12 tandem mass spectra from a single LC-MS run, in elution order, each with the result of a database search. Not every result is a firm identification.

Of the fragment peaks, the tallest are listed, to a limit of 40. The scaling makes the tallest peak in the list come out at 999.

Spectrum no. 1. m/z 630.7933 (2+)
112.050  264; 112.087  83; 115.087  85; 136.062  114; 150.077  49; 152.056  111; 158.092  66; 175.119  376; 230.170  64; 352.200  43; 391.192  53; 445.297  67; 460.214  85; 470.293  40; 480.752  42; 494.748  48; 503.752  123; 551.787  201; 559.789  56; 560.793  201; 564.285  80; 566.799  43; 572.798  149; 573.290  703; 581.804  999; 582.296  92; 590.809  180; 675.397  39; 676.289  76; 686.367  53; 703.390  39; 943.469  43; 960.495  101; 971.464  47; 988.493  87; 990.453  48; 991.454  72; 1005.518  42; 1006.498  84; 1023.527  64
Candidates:
1) [+229.1629]-TRSES[+79.9663]SER (0.90)
2) [+229.1629]-TRSESS[+79.9663]ER (0.05)
Elemental formula: C43[13C]4H83N15[15N]O22P
Precursor mass error: +0.8 ppm
Ion assignments (best match): [(581.804, "prec-H3PO4^2"), (175.119, "y1"), (988.493, "b7-H3PO4"), (460.214, "y4-H3PO4"), (112.087, "Imm-R-NH3"), (676.289, "y6-H3PO4"), (158.092, "y1-NH3"), (230.170, "cleaved tag"), (686.367, "b4-NH3"), (391.192, "y3"), (494.748, "b7-H3PO4^2"), (352.200, "b4^2"), (470.293, "b2-NH3"), (675.397, "a4"), (703.390, "b4")]

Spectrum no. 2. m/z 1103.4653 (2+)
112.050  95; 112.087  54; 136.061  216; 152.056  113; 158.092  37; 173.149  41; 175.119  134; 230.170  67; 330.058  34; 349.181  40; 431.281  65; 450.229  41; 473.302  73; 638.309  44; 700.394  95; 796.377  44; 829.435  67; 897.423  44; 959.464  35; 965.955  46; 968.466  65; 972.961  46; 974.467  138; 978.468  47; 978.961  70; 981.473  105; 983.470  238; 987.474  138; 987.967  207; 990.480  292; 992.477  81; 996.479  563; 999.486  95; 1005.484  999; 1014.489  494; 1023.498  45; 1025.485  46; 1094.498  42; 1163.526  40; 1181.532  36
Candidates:
1) [+229.1629]-SRTGS[+79.9663]ESS[+79.9663]QTGTSTTSSR (0.40)
2) [+229.1629]-SRT[+79.9663]GSESS[+79.9663]QTGTSTTSSR (0.25)
3) [+229.1629]-SRTGS[+79.9663]ES[+79.9663]SQTGTSTTSSR (0.05)
4) [+229.1629]-S[+79.9663]RTGSESS[+79.9663]QTGTSTTSSR (0.05)
Ion assignments (best match): [(175.119, "y1"), (700.394, "b5-H3PO4"), (473.302, "b2"), (829.435, "b6-H3PO4"), (230.170, "cleaved tag"), (112.087, "Imm-R-NH3"), (1025.485, "y10"), (638.309, "y6"), (897.423, "y9"), (796.377, "y8"), (1094.498, "y11-H3PO4"), (450.229, "y4"), (349.181, "y3"), (158.092, "y1-NH3"), (1181.532, "y12-H3PO4")]

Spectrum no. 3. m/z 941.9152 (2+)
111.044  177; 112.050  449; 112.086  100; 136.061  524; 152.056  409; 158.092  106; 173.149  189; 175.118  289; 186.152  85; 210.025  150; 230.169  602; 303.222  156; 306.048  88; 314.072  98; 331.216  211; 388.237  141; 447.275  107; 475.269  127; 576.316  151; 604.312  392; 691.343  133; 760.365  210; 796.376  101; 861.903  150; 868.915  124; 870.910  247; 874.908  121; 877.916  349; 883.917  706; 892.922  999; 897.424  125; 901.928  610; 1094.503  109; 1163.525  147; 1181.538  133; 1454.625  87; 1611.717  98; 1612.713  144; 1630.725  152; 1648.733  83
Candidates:
1) [+229.1629]-TGSESS[+79.9663]QTGTSTTSSR (0.95)
Elemental formula: C66[13C]4H121N21[15N]O36P
Precursor mass error: +0.1 ppm
Ion assignments: [(892.922, "prec-H3PO4^2"), (230.169, "cleaved tag"), (604.312, "b4"), (175.118, "y1"), (331.216, "b1"), (760.365, "b6-H3PO4"), (303.222, "a1"), (576.316, "a4"), (388.237, "b2"), (691.343, "b5"), (1181.538, "y12-H3PO4"), (475.269, "b3"), (897.424, "y9"), (1094.503, "y11-H3PO4"), (447.275, "a3"), (158.092, "y1-NH3"), (796.376, "y8"), (112.086, "Imm-R-NH3"), (1454.625, "y15-H3PO4")]

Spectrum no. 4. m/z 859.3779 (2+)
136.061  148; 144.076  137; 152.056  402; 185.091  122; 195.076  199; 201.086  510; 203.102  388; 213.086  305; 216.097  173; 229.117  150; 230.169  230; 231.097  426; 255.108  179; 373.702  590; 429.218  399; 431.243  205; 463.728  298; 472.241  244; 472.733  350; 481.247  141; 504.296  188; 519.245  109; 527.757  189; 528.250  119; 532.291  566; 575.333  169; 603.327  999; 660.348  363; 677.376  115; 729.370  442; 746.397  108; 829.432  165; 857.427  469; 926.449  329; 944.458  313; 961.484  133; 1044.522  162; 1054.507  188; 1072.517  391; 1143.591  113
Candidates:
1) [+229.1629]-SNTAGS[+79.9663]QSQVETEA (0.95)
Elemental formula: C62[13C]4H110N18[15N]O32P
Precursor mass error: +0.4 ppm
Ion assignments: [(603.327, "b4"), (532.291, "b3"), (201.086, "y2-H2O"), (857.427, "b7-H3PO4"), (729.370, "b6-H3PO4"), (1072.517, "b9-H3PO4"), (660.348, "b5"), (944.458, "b8-H3PO4"), (230.169, "cleaved tag"), (431.243, "b2"), (504.296, "a3"), (575.333, "a4")]

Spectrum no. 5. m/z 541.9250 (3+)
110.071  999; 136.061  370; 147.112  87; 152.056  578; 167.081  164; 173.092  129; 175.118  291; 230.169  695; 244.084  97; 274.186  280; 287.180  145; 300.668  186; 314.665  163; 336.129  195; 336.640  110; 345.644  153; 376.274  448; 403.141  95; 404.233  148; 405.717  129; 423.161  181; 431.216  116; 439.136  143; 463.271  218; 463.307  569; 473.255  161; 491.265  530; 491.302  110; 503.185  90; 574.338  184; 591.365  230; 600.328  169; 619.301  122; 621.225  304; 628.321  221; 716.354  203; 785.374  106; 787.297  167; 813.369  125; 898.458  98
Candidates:
1) [+229.1629]-SSSHLS[+79.9663]PSEEVR (0.99)
Elemental formula: C61[13C]4H108N18[15N]O27P
Precursor mass error: +1.7 ppm
Ion assignments: [(110.071, "Imm-H"), (230.169, "cleaved tag"), (491.265, "b3"), (175.118, "y1"), (274.186, "y2"), (628.321, "b4"), (463.271, "a3"), (716.354, "y6"), (600.328, "a4"), (314.665, "b4^2"), (473.255, "b3-H2O"), (404.233, "b2"), (405.717, "b6-H3PO4^2"), (619.301, "y5"), (785.374, "y7-H3PO4"), (898.458, "y8-H3PO4")]

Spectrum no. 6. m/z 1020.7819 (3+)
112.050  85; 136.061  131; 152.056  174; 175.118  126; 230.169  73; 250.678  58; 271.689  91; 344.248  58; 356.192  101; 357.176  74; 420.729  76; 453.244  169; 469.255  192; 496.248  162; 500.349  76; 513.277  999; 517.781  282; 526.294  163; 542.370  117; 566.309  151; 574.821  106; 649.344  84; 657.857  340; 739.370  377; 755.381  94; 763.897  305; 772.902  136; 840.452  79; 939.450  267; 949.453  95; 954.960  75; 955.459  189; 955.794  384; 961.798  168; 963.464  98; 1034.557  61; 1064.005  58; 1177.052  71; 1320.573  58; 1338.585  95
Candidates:
1) [+229.1629]-RREEGPPPPS[+79.9663]PDGASS[+79.9663]DAEPEPPSGR (0.50)
2) [+229.1629]-RREEGPPPPS[+79.9663]PDGAS[+79.9663]SDAEPEPPSGR (0.35)
Ion assignments (best match): [(513.277, "y5"), (739.370, "y7"), (657.857, "b10-H3PO4^2"), (763.897, "b12-H3PO4^2"), (517.781, "b7-NH3^2"), (939.450, "y9"), (469.255, "b6-NH3^2"), (526.294, "b7^2"), (496.248, "y5-NH3"), (566.309, "b8-NH3^2"), (175.118, "y1"), (542.370, "b2"), (574.821, "b8^2"), (1338.585, "y14-H3PO4"), (271.689, "b2^2"), (840.452, "b5-NH3"), (420.729, "b5-NH3^2"), (230.169, "cleaved tag"), (1034.557, "b7-NH3")]

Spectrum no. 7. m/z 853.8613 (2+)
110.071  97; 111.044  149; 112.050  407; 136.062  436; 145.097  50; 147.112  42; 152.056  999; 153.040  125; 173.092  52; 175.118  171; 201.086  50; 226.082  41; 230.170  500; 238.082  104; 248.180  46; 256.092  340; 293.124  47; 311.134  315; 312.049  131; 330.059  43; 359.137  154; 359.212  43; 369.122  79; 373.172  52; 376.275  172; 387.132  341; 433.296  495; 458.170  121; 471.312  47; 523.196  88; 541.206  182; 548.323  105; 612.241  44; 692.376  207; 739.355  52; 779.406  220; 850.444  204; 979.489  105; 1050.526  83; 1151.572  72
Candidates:
1) [+42.0106]-SGS[+79.9663]MATAEASGSDGK[+229.1629] (0.70)
2) [+42.0106]-S[+79.9663]GSMATAEASGSDGK[+229.1629] (0.30)
Ion assignments (best match): [(230.170, "cleaved tag"), (433.296, "y2"), (387.132, "b4-H3PO4"), (256.092, "b3-H3PO4"), (779.406, "y6"), (692.376, "y5"), (850.444, "y7"), (376.275, "y1"), (458.170, "b5-H3PO4"), (548.323, "y3"), (979.489, "y8"), (1050.526, "y9"), (1151.572, "y10"), (373.172, "int ATAE")]

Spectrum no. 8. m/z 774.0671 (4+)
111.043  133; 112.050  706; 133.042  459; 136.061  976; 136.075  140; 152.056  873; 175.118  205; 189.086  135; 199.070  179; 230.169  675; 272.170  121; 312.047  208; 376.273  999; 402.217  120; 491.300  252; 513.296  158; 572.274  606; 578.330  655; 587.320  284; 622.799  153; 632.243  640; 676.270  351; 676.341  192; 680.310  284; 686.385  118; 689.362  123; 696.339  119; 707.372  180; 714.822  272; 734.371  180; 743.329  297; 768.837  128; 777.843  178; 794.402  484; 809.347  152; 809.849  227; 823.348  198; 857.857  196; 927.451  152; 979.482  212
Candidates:
1) [+229.1629]-ERDS[+79.9663]ELSDTDS[+79.9663]GC[+57.0215]C[+57.0215]LGQSESDK[+229.1629] (0.45)
2) [+229.1629]-ERDSELS[+79.9663]DTDS[+79.9663]GC[+57.0215]C[+57.0215]LGQSESDK[+229.1629] (0.40)
Ion assignments (best match): [(376.273, "y1"), (230.169, "cleaved tag"), (578.330, "y3"), (572.274, "b8-H3PO4^2"), (794.402, "y5"), (133.042, "Imm-C(cam)"), (680.310, "b10-H3PO4^2"), (491.300, "y2"), (979.482, "y7"), (707.372, "y4"), (622.799, "b9-H3PO4^2"), (689.362, "y4-H2O")]

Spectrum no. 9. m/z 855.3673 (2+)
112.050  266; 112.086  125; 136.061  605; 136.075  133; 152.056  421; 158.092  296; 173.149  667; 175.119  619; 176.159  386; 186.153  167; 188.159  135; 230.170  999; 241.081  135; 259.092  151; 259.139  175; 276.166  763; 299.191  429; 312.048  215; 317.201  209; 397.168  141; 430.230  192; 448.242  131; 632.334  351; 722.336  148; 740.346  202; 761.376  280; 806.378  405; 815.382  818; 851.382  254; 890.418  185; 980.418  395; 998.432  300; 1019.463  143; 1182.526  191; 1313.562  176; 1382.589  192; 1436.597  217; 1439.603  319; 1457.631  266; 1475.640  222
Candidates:
1) [+229.1629]-S[+79.9663]MYEEEINETR (0.99)
Elemental formula: C65[13C]4H110N16[15N]O29PS
Precursor mass error: -1.0 ppm
Ion assignments: [(230.170, "cleaved tag"), (276.166, "y2"), (175.119, "y1"), (806.378, "prec-H3PO4^2"), (980.418, "b6-H3PO4"), (632.334, "y5"), (158.092, "y1-NH3"), (761.376, "y6"), (851.382, "b5-H3PO4"), (430.230, "b2-H3PO4"), (1182.526, "y9"), (890.418, "y7"), (1313.562, "y10"), (259.139, "y2-NH3"), (722.336, "b4-H3PO4"), (1019.463, "y8"), (397.168, "b1"), (136.075, "Imm-Y"), (112.086, "Imm-R-NH3")]

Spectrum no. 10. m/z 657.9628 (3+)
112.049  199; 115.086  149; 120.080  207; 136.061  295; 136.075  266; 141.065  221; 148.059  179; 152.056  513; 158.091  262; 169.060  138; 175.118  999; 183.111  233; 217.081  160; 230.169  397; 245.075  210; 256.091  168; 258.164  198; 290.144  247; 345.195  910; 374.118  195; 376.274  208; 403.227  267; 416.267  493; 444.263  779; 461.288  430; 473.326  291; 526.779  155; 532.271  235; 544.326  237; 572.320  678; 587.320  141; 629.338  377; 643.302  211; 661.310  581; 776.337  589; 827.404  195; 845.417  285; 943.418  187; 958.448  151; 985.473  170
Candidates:
1) [+229.1629]-DVQGTDAS[+79.9663]LDEELDR (0.98)
Elemental formula: C74[13C]4H128N20[15N]O36P
Precursor mass error: -0.4 ppm
Ion assignments: [(175.118, "y1"), (345.195, "b1"), (444.263, "b2"), (572.320, "b3"), (776.337, "y6"), (661.310, "y5"), (416.267, "a2"), (230.169, "cleaved tag"), (629.338, "b4"), (845.417, "b6"), (403.227, "y3"), (158.091, "y1-NH3"), (290.144, "y2"), (544.326, "a3"), (532.271, "y4"), (643.302, "y5-H2O"), (245.075, "int DE"), (827.404, "b6-H2O"), (374.118, "int DEE"), (985.473, "b8-H3PO4"), (217.081, "int TD"), (958.448, "y8-H3PO4")]

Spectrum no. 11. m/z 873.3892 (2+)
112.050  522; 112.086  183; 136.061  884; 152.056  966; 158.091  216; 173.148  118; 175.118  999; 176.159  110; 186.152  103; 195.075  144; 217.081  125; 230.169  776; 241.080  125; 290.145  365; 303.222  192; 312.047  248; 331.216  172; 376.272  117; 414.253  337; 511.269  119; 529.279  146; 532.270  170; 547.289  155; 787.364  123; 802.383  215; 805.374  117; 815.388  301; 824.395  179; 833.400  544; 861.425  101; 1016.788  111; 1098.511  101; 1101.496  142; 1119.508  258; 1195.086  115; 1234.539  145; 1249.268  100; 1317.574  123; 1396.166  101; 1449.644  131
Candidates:
1) [+229.1629]-TT[+79.9663]DEELSELEDR (0.98)
Elemental formula: C65[13C]4H114N16[15N]O33P
Precursor mass error: +1.8 ppm
Ion assignments: [(175.118, "y1"), (230.169, "cleaved tag"), (290.145, "y2"), (414.253, "b2-H3PO4"), (1119.508, "y9"), (158.091, "y1-NH3"), (303.222, "a1"), (112.086, "Imm-R-NH3"), (824.395, "prec-H3PO4^2"), (331.216, "b1"), (532.270, "y4"), (529.279, "b3-H3PO4"), (1234.539, "y10"), (1101.496, "y9-H2O"), (787.364, "b5-H3PO4"), (1317.574, "y11-H3PO4"), (861.425, "y7")]

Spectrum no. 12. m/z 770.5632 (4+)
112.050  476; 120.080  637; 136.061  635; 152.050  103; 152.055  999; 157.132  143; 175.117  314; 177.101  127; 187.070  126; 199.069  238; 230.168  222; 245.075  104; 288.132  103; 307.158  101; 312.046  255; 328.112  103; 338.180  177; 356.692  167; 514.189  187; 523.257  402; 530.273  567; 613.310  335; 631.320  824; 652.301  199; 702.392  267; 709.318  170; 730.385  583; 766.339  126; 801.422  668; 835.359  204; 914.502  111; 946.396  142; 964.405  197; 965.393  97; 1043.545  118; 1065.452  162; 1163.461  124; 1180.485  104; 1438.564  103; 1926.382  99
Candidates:
1) [+229.1629]-GQDTVAIEGFT[+79.9663]DEEDTES[+79.9663]GGEGQYR (0.98)
Elemental formula: C118[13C]4H186N31[15N]O57P2
Precursor mass error: +0.6 ppm
Ion assignments: [(631.320, "b4"), (801.422, "b6"), (120.080, "Imm-F"), (730.385, "b5"), (530.273, "b3"), (523.257, "y4"), (613.310, "b4-H2O"), (175.117, "y1"), (702.392, "a5"), (230.168, "cleaved tag"), (835.359, "y8-H3PO4"), (652.301, "y5"), (964.405, "y9-H3PO4"), (338.180, "y2"), (709.318, "y6"), (1065.452, "y10-H3PO4"), (766.339, "y7"), (187.070, "int EG"), (1043.545, "b8"), (914.502, "b7"), (1180.485, "y11-H3PO4"), (245.075, "int DE"), (1438.564, "y13-H3PO4")]

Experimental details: The sample comes from Homo sapiens. The sample was digested using trypsin. Instrument of acquisition: Q Exactive.